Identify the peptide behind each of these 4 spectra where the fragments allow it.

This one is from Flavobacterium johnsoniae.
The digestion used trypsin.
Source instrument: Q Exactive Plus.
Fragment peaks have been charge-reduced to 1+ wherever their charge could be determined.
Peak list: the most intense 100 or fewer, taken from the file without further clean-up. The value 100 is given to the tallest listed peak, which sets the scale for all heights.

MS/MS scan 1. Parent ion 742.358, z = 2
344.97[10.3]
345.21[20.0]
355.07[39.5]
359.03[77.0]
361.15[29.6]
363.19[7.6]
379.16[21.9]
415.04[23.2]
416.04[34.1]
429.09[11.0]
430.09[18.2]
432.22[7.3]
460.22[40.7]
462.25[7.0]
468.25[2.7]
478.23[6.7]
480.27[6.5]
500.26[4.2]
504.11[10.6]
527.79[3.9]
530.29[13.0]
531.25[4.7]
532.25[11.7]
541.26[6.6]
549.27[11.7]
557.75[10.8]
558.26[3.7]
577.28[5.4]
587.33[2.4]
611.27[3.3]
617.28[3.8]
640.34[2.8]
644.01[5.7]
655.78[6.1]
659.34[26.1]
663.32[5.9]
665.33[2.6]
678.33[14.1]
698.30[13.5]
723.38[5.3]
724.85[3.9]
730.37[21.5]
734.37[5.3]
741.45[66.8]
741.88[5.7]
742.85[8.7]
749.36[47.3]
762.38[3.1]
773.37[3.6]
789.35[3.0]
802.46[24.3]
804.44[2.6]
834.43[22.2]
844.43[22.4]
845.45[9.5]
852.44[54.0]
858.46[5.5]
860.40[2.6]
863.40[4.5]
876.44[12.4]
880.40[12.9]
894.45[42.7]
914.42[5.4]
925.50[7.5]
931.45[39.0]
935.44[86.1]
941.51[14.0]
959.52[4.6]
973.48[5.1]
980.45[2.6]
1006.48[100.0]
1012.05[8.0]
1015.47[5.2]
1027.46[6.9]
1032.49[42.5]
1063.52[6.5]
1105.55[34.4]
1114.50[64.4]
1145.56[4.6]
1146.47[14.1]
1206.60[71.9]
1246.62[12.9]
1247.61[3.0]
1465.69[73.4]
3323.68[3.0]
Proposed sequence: (+57.02)-GYTVAWATDVSEK
Est. probability: 0.55
Observed mass: 1482.701 Da
Peak labels:
- 363.19: y3
- 462.25: y4
- 577.28: y5
- 678.33: y6
- 749.36: y7
- 935.44: y8
- 1006.48: y9
- 1105.55: y10
- 1206.60: y11
- 379.16: b3
- 478.23: b4
- 549.27: b5
- 361.15: b3-H2O
- 460.22: b4-H2O
- 531.25: b5-H2O

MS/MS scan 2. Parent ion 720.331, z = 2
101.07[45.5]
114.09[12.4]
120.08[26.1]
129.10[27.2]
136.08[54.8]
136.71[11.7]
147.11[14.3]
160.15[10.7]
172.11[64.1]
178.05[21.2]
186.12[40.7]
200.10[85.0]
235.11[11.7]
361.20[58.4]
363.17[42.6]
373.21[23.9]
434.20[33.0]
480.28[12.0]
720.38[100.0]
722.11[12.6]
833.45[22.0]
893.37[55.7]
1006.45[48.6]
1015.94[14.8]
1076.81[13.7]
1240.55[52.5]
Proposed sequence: (+57.02)-AAYAISEGGSDWR
Est. probability: 0.40
Observed mass: 1438.647 Da
Peak labels:
- 361.20: y2
- 893.37: y8
- 1006.45: y9
- 1240.55: y11
- 200.10: b2
- 363.17: b3
- 434.20: b4
- 101.07: a1
- 172.11: a2
- 235.11: int AY
- 136.08: immonium Y

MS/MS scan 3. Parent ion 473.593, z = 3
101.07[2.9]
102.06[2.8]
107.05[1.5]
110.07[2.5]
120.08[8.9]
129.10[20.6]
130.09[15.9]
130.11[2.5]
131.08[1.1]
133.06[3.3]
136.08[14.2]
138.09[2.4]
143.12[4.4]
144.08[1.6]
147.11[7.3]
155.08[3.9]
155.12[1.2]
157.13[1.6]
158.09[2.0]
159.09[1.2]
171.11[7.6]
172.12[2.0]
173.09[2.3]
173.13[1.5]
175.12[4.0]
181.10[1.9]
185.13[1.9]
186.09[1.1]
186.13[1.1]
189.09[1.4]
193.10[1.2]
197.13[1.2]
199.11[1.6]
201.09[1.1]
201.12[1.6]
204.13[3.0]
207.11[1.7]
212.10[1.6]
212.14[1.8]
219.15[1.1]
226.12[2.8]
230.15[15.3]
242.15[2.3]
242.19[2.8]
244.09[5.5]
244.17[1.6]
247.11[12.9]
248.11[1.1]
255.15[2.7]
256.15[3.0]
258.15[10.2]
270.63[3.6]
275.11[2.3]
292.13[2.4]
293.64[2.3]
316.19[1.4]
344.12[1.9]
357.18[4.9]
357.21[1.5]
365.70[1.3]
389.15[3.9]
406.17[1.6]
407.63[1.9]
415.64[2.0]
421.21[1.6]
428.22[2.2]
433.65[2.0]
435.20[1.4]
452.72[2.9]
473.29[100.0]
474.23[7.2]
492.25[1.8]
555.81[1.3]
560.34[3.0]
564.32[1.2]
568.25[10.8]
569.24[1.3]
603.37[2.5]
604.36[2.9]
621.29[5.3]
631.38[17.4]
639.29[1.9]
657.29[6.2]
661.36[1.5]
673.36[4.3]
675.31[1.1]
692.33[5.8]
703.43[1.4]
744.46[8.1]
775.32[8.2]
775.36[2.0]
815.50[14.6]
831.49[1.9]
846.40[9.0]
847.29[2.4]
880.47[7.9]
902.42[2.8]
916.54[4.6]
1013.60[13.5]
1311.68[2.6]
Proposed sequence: QYNPTAIAD(+57.02)LKK
Est. probability: 0.60
Next best: QYNPTAIADLK(+57.02)K (prob. 0.10)
The doubt is over which residue is modified.
Observed mass: 1417.757 Da
Peak labels (first sequence):
- 147.11: y1
- 560.34: y4
- 631.38: y5
- 316.19: y5++
- 744.46: y6
- 815.50: y7
- 916.54: y8
- 1013.60: y9
- 564.32: y10++
- 292.13: b2
- 406.17: b3
- 675.31: b6
- 129.10: y1-H2O
- 130.09: y1-NH3
- 555.81: y10-NH3++
- 275.11: b2-NH3
- 389.15: b3-NH3
- 657.29: b6-H2O
- 101.07: a1
- 357.18: int IAD(+57.02)
- 357.21: int TAIA
- 428.22: int AIAD(+57.02)
- 136.08: immonium Y
- 130.11: y1-H2O iso1

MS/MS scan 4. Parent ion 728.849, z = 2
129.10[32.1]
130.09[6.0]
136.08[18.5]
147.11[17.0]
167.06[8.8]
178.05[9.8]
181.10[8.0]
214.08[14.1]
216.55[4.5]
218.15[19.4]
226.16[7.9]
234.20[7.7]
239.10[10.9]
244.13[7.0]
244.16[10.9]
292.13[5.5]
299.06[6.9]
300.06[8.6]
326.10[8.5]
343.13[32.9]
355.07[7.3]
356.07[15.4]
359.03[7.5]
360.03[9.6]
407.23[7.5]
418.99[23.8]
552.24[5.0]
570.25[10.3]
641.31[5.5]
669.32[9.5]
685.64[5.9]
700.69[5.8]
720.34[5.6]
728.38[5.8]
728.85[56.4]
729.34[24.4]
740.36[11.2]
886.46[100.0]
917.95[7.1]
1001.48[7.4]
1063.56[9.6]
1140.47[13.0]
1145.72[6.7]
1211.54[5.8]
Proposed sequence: (+27.99)-ANELDPKNDDVAK
Est. probability: 0.80
Observed mass: 1455.683 Da
Peak labels:
- 147.11: y1
- 218.15: y2
- 886.46: y8
- 1001.48: y9
- 214.08: b2
- 343.13: b3
- 1140.47: b10
- 129.10: y1-H2O
- 130.09: y1-NH3
- 326.10: b3-NH3
- 720.34: p-NH3++
- 728.85: p++
- 226.16: int PK
- 570.25: int PKNDD
- 669.32: int PKNDDV
- 729.34: p++ iso1